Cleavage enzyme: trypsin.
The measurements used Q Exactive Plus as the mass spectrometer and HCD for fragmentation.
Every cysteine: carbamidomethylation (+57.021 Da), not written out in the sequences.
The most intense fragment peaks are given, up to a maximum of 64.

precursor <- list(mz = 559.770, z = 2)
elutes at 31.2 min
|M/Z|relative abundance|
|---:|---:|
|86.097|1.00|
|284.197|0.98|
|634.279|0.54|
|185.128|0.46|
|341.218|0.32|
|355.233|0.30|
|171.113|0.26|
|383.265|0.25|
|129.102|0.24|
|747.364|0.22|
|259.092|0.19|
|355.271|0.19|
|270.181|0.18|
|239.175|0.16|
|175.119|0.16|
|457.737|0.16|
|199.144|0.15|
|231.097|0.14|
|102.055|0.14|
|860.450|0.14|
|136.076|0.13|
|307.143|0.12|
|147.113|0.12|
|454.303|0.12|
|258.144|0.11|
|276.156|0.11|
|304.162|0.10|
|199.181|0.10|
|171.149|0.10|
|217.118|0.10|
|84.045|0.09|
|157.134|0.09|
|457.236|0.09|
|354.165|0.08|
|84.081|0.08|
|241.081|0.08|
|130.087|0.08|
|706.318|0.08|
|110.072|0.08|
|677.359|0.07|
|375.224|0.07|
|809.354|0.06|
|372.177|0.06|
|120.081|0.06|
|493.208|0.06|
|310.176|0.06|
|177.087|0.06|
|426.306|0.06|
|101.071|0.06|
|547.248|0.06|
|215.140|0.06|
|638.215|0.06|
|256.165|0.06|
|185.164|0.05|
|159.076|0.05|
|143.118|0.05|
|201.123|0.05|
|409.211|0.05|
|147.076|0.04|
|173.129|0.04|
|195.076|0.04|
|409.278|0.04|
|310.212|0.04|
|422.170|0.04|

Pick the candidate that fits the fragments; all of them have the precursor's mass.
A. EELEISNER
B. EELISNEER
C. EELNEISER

(B)
Matched b and y ions: 6 for A, 8 for B and 6 for C.

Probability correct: 99%
Peak annotations:
immonium E-H2O	84.045
immonium L/I	86.097
a1	102.055
y1	175.119
a2	231.097
b2-H2O	241.081
b2	259.092
y2	304.162
b3-H2O	354.165
b3	372.177
y4	547.248
y5	634.279
y6	747.364
y7	860.450